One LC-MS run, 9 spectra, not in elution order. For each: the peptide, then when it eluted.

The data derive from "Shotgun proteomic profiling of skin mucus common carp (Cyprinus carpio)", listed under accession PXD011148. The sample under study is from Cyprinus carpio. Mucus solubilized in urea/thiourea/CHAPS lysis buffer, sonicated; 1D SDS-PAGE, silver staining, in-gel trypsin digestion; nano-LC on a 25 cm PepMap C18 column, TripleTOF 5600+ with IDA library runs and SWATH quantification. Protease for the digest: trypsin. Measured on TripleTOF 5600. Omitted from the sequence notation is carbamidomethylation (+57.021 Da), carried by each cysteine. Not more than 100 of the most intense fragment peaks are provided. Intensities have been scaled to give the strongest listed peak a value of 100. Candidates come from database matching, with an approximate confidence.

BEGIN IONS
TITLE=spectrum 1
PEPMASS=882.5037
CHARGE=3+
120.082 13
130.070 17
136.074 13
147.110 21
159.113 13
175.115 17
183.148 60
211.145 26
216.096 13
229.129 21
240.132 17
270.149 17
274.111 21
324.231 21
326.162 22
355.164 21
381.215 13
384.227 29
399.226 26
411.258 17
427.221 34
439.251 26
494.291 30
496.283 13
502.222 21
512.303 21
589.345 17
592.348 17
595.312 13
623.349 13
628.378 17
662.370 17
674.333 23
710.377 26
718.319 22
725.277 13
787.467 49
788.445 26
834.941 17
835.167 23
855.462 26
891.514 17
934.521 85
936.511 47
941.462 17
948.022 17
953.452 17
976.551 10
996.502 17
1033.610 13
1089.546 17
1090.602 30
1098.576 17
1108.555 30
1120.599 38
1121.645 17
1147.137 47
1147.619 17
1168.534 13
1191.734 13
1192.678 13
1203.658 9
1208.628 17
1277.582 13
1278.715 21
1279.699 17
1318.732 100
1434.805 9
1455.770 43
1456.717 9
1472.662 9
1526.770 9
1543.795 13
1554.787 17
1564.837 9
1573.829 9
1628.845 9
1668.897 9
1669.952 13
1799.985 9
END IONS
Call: AAPIIDLGLINVHPLGDLISELSFK
Est. probability: 99%
Peak identities: y12 = 1318.732; y21^2 = 1147.137; y13 = 1455.770; y4 = 494.291; y20^2 = 1090.602; internal-IDLG = 399.226; internal-PIID = 439.251; y6 = 710.377; y1 = 147.110; y24-H2O^2 = 1278.715; b3 = 240.132; y15^2 = 834.941; y17^2 = 948.022; y3 = 381.215; y5 = 623.349; F immonium = 120.082; y18^2 = 976.551; y11-H2O = 1203.658; y15 = 1668.897
tR = 126.3 min

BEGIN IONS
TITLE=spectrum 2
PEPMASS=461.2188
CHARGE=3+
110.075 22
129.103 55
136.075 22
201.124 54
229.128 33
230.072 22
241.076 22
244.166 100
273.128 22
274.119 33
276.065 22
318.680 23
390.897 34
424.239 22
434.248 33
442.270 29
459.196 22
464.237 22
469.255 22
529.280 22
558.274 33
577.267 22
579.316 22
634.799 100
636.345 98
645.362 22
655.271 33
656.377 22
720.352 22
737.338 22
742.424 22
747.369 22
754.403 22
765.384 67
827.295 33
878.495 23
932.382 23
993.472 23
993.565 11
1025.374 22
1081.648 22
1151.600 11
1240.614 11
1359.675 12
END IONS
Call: IDCDLEGHPTPK
Est. probability: 99%
Peak identities: y2 = 244.166; y6 = 636.345; y7 = 765.384; y1-H2O = 129.103; a2 = 201.124; y4 = 442.270; y6^2 = 318.680; y10^2 = 577.267; y5 = 579.316; y7-H2O = 747.369
tR = 14.7 min

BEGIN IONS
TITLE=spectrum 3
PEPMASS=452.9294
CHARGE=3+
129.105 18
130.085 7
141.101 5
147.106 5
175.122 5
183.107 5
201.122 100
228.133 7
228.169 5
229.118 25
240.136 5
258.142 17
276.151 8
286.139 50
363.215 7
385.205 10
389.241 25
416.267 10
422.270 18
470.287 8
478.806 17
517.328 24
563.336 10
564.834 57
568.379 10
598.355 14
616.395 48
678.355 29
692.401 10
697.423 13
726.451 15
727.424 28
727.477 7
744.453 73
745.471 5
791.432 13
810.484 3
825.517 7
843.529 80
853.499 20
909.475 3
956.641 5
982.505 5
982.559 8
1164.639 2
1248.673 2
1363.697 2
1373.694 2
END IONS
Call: DLGDIVQVKLEK
Est. probability: 99%
Peak identities: a2 = 201.122; y7 = 843.529; y6 = 744.453; y10^2 = 564.834; b3 = 286.139; y5 = 616.395; y6-NH3 = 727.424; b2 = 229.118; y3 = 389.241; y4 = 517.328; y7^2 = 422.270; a3 = 258.142; y8^2 = 478.806; y6-H2O = 726.451; internal-GDIV = 385.205; y2 = 276.151; y1-NH3 = 130.085; internal-VQ = 228.133; y7-H2O = 825.517; internal-VK = 228.169
tR = 53.3 min

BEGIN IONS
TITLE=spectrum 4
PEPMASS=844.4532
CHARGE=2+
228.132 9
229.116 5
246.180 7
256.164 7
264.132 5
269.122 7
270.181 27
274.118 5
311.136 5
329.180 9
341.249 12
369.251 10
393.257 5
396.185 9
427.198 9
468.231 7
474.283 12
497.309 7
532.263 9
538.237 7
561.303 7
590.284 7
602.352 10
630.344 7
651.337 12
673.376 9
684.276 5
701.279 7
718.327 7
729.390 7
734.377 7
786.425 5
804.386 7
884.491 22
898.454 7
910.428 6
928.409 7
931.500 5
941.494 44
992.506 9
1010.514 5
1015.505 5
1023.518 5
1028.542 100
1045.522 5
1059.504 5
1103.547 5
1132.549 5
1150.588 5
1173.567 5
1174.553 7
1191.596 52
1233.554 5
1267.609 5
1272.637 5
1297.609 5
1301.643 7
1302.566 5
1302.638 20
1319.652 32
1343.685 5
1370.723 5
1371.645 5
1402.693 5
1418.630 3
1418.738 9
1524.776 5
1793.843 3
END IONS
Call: IGVVQYSGPNAQEVVK
Est. probability: 99%
Peak identities: y10 = 1028.542; y11 = 1191.596; y9 = 941.494; y12 = 1319.652; b3 = 270.181; y8 = 884.491; y12-NH3 = 1302.638; y4 = 474.283; y12-H2O^2 = 651.337; b4 = 369.251; y5 = 602.352; y6 = 673.376; y13 = 1418.738; y2 = 246.180; b5 = 497.309; y11-NH3 = 1174.553; internal-GVV = 256.164; b7-H2O = 729.390; y12-H2O = 1301.643; internal-EV = 229.116; b8-H2O = 786.425; y10-H2O = 1010.514; b10 = 1015.505; y11-H2O = 1173.567; b13 = 1343.685; b15-NH3 = 1524.776
tR = 43.0 min

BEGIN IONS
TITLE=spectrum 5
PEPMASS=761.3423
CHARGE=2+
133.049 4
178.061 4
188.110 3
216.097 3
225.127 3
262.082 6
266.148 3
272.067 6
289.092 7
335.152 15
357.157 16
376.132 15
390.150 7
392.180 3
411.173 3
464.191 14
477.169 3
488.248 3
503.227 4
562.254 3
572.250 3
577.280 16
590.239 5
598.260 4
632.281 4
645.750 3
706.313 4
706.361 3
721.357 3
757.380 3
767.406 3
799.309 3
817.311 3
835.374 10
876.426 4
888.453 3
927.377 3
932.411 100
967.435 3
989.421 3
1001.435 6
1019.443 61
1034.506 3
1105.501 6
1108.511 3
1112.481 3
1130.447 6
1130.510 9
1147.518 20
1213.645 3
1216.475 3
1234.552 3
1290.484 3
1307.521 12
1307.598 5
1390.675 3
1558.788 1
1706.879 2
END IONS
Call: ITCQSPEEIECR
Est. probability: 90%
Peak identities: y7 = 932.411; y8 = 1019.443; y9 = 1147.518; b3-H2O = 357.157; y4 = 577.280; y2 = 335.152; y3 = 464.191; y10 = 1307.521; y6 = 835.374; internal-TC = 262.082; y8-H2O = 1001.435; b4 = 503.227; y5 = 706.313; internal-QS = 216.097; b5-H2O = 572.250; y10-NH3^2 = 645.750; b8-H2O = 927.377; y10-NH3 = 1290.484
tR = 19.7 min

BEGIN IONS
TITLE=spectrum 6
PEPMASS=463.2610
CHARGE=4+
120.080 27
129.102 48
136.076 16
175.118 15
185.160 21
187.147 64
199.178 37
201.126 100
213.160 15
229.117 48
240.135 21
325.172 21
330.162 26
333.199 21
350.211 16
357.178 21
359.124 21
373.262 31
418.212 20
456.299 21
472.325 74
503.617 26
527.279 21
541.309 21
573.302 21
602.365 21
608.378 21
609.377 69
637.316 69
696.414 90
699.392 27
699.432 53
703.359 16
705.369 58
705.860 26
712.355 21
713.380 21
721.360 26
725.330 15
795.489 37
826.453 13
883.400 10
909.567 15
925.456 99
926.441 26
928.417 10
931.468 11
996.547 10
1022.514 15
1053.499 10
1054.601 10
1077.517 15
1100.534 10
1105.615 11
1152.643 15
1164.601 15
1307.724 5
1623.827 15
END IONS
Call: DLINKNDEIVSHVVVR
Est. probability: 99%
Peak identities: a2 = 201.126; y6 = 696.414; y4 = 472.325; y5 = 609.377; b2 = 229.117; y7 = 795.489; y3 = 373.262; y13^3 = 503.617; internal-NDE = 359.124; y14^3 = 541.309; y1 = 175.118; y10 = 1152.643
tR = 44.6 min

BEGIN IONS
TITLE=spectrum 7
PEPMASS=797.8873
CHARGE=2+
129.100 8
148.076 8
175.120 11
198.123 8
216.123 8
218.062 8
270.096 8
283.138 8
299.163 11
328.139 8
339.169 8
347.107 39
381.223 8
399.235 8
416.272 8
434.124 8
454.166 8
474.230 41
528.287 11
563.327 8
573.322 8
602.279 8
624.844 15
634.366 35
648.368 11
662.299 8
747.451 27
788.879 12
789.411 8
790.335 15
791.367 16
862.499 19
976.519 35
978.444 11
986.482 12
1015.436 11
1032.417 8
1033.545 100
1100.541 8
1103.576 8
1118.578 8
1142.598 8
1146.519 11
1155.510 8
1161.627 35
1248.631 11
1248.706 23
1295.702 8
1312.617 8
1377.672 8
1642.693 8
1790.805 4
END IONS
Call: CGESKGNDIAFQIR
Est. probability: 99%
Peak identities: y9 = 1033.545; b3 = 347.107; y5 = 634.366; y8 = 976.519; y10 = 1161.627; y6 = 747.451; y11^2 = 624.844; parent-H2O^2 = 788.879; y1 = 175.120; b2 = 218.062; y3-NH3 = 399.235; y4 = 563.327
tR = 26.7 min

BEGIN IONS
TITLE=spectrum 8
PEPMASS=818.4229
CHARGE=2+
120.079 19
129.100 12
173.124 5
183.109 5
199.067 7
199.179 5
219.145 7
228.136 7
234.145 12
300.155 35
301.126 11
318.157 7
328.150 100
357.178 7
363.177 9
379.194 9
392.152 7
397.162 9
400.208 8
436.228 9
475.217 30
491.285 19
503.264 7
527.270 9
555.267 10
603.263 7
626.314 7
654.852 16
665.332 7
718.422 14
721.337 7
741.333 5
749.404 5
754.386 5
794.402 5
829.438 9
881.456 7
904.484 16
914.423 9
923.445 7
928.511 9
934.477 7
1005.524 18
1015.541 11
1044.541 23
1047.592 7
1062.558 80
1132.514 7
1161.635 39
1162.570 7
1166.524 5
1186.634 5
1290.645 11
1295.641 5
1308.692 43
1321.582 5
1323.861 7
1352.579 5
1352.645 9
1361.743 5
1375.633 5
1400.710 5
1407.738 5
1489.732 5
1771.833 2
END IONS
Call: (ac)-ADVFVGTWNLKESK
Est. probability: 99%
Peak identities: b3 = 328.150; y9 = 1062.558; y11 = 1308.692; y10 = 1161.635; a3 = 300.155; b4 = 475.217; y9-H2O = 1044.541; F immonium = 120.079; y4 = 491.285; y8 = 1005.524; y11^2 = 654.852; y7 = 904.484; y6 = 718.422; y2 = 234.145; internal-NL = 228.136; y8^2 = 503.264; y12 = 1407.738; b13 = 1489.732
tR = 72.1 min

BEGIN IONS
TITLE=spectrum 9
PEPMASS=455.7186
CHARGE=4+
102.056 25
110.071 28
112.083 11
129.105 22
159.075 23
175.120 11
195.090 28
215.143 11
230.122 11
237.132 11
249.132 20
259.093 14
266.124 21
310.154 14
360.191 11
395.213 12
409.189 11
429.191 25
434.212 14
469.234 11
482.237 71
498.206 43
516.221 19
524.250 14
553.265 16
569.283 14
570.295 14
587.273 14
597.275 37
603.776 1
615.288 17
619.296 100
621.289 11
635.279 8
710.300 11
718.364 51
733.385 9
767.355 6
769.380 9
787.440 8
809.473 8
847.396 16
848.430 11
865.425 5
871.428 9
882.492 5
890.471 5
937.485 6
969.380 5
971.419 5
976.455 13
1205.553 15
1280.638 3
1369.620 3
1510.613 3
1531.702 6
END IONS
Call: GHAYSVTGAEEVHSYGR
Est. probability: 90%
Peak identities: y5 = 619.296; y4 = 482.237; y6 = 718.364; b5-H2O = 498.206; b6-H2O = 597.275; H immonium = 110.071; b2 = 195.090; E immonium = 102.056; b4 = 429.191; internal-TG = 159.075; b3 = 266.124; b5 = 516.221; b6 = 615.288; y7 = 847.396; y11 = 1205.553; internal-EE = 259.093; y5^2 = 310.154; y9^2 = 524.250; y8 = 976.455; y1 = 175.120
tR = 18.3 min